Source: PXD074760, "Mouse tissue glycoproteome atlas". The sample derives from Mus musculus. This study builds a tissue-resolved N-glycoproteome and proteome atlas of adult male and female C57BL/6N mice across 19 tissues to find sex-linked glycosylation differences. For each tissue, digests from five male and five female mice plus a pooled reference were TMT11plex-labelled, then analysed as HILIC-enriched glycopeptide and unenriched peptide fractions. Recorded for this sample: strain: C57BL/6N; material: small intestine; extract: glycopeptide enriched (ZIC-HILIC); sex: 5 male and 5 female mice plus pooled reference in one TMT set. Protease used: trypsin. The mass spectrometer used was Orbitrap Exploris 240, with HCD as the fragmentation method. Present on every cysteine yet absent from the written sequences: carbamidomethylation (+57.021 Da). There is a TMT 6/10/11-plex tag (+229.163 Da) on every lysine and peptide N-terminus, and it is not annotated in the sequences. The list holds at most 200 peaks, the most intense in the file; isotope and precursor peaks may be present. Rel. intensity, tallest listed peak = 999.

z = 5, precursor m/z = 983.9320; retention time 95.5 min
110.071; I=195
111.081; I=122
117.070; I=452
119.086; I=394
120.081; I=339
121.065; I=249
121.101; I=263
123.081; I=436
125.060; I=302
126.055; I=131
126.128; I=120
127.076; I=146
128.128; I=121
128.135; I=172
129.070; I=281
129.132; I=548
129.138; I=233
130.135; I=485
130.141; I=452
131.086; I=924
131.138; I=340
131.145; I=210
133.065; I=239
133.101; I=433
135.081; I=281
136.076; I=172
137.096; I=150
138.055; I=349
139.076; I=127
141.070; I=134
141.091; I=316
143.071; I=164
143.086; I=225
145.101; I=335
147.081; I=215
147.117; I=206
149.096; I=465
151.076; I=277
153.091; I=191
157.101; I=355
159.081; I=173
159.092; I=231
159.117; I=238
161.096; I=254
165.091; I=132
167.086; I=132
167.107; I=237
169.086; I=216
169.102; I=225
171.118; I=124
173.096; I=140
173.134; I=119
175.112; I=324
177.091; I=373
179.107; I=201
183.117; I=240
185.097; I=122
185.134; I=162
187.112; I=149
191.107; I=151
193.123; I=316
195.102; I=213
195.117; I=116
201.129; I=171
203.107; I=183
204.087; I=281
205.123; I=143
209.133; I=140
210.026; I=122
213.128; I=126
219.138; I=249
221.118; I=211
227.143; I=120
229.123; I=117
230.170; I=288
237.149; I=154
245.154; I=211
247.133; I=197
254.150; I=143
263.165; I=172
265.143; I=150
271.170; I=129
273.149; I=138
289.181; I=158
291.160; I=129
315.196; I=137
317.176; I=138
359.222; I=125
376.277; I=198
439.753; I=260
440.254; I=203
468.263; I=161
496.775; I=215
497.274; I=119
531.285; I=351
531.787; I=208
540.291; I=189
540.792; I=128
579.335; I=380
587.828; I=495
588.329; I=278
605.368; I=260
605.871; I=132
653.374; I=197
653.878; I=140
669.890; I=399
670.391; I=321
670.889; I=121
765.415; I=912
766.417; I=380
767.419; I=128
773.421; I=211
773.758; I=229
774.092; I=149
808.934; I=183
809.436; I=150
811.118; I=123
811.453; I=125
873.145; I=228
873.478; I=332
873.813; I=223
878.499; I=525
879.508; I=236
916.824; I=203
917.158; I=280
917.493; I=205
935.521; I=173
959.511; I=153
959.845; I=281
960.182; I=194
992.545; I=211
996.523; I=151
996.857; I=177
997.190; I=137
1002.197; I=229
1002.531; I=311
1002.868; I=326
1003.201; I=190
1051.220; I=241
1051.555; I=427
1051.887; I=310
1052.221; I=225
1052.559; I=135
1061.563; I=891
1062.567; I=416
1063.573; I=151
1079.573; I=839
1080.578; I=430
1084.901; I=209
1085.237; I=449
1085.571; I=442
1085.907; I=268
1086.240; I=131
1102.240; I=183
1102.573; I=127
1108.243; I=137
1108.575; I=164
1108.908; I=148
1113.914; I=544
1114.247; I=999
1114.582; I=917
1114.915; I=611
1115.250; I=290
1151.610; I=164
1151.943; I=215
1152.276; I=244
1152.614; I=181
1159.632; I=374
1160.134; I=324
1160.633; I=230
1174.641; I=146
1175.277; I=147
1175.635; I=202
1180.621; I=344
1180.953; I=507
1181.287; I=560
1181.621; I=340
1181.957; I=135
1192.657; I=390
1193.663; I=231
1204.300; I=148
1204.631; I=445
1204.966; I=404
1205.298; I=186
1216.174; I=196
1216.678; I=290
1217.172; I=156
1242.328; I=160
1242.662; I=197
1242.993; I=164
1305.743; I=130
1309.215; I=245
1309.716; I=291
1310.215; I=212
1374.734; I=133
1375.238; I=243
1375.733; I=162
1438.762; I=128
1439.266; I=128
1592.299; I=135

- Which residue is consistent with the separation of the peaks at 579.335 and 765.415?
  The residue mass of tryptophan (W) is 186.079, which matches the gap of 186.080.

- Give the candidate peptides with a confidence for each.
  1) YSVWIGGSILASLSTFQQMWISKQEYDESGPSIVHRK (high, 99%)

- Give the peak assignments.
  110.071 [imm. H]; 120.081 [imm. F]; 126.128 [reporter]; 128.128 [reporter]; 128.135 [reporter]; 129.132 [reporter]; 129.138 [reporter]; 130.135 [reporter]; 130.141 [reporter]; 131.138 [reporter]; 131.145 [reporter]; 136.076 [imm. Y]; 159.092 [imm. W]; 230.170 [intact tag]; 376.277 [y1]; 579.335 [b3]; 605.368 [y9 2+]; 605.871 [y9 2+ M+1]; 669.890 [y10 2+]; 670.391 [y10 2+ M+1]; 670.889 [y10 2+ M+2]; 765.415 [b4]; 766.417 [b4 M+1]; 767.419 [b4 M+2]; 773.421 [y16 3+]; 773.758 [y16 3+ M+1]; 774.092 [y16 3+ M+2]; 808.934 [y12 2+]; 809.436 [y12 2+ M+1]; 811.118 [y17 3+]; 811.453 [y17 3+ M+1]; 873.145 [y18 3+]; 873.478 [y18 3+ M+1]; 873.813 [y18 3+ M+2]; 878.499 [b5]; 879.508 [b5 M+1]; 916.824 [y19 3+]; 917.158 [y19 3+ M+1]; 917.493 [y19 3+ M+2]; 935.521 [b6]; 959.511 [y20 3+]; 959.845 [y20 3+ M+1]; 960.182 [y20 3+ M+2]; 992.545 [b7]; 1002.197 [y21 3+]; 1002.531 [y21 3+ M+1]; 1002.868 [y21 3+ M+2]; 1003.201 [y21 3+ M+3]; 1051.220 [y22 3+]; 1051.555 [y22 3+ M+1]; 1051.887 [y22 3+ M+2]; 1052.221 [y22 3+ M+3]; 1061.563 [b8-H2O]; 1062.567 [b8-H2O M+1]; 1063.573 [b8-H2O M+2]; 1079.573 [b8]; 1080.578 [b8 M+1]; 1084.901 [y23 3+]; 1085.237 [y23 3+ M+1]; 1085.571 [y23 3+ M+2]; 1085.907 [y23 3+ M+3]; 1113.914 [y24 3+]; 1114.247 [y24 3+ M+1]; 1114.582 [y24 3+ M+2]; 1114.915 [y24 3+ M+3]; 1151.610 [y25 3+]; 1151.943 [y25 3+ M+1]; 1152.276 [y25 3+ M+2]; 1152.614 [y25 3+ M+3]; 1159.632 [y16 2+]; 1160.134 [y16 2+ M+1]; 1160.633 [y16 2+ M+2]; 1174.641 [b9-H2O]; 1175.635 [b9-H2O M+1]; 1180.621 [y26 3+]; 1180.953 [y26 3+ M+1]; 1181.287 [y26 3+ M+2]; 1181.621 [y26 3+ M+3]; 1192.657 [b9]; 1193.663 [b9 M+1]; 1204.300 [y27 3+]; 1204.631 [y27 3+ M+1]; 1204.966 [y27 3+ M+2]; 1205.298 [y27 3+ M+3]; 1216.174 [y17 2+]; 1216.678 [y17 2+ M+1]; 1217.172 [y17 2+ M+2]; 1305.743 [b10]; 1309.215 [y18 2+]; 1309.716 [y18 2+ M+1]; 1310.215 [y18 2+ M+2]; 1374.734 [y19 2+]; 1375.238 [y19 2+ M+1]; 1375.733 [y19 2+ M+2]; 1438.762 [y20 2+]; 1439.266 [y20 2+ M+1]

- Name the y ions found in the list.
  y1, y9, y10, y12, y16, y17, y18, y19, y20, y21, y22, y23, y24, y25, y26 and y27.

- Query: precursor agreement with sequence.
  m/z calculated: 983.9270. Resulting error: +5.1 ppm.

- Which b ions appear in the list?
  b3, b4, b5, b6, b7, b8, b9 and b10.